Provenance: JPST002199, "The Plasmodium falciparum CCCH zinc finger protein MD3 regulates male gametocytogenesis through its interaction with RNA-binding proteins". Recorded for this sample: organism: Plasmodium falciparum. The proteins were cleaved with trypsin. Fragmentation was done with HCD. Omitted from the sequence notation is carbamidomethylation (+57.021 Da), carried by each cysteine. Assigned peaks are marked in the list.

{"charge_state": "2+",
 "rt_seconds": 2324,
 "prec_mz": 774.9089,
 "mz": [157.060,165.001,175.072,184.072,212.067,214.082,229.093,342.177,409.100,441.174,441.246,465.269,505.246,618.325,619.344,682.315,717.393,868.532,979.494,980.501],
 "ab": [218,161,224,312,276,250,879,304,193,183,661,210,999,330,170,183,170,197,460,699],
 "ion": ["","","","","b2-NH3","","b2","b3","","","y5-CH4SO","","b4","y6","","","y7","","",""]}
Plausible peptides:
#1 NNIYDVLVIPGGM[+15.9949]K, probability 0.85
#2 none of these, probability 0.15
Calculated mass: 1547.8018 Da
Precursor error: +1.0 ppm
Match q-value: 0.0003
Precursor neutral mass: 1547.803 Da
Order taken from the database: D5-L7, I9-K14